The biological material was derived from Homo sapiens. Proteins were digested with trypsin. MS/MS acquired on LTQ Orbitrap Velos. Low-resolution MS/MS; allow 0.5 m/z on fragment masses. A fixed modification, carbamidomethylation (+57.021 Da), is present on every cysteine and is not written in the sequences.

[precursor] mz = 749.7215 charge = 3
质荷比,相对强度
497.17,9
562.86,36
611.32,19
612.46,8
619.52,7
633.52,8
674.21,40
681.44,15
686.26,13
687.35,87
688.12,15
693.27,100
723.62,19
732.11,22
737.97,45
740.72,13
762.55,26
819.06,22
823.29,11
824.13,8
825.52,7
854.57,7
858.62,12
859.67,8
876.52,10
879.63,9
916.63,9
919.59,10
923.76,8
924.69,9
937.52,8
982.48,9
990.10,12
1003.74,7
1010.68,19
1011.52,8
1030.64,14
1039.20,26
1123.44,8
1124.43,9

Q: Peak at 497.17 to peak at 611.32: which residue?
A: Measured gap 114.15 versus residue mass 114.04: a match to asparagine (N).

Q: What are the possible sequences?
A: GIPVELWAHYVEELNSTQR(+6), probability 98%

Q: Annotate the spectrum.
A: y4 (497.17); y5 (611.32); y8 (982.48); y17^2+ (1039.20); y17^3+ (693.27); b9 (1003.74); b11^2+ (633.52); b13^2+ (762.55); b14^2+ (819.06); b16^2+ (919.59); y5 iso1 (612.46)

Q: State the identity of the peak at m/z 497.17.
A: That's y4 at m/z 497.17, in other words the last 4 residues (STQR), charge 1+.

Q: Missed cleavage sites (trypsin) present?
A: No missed sites.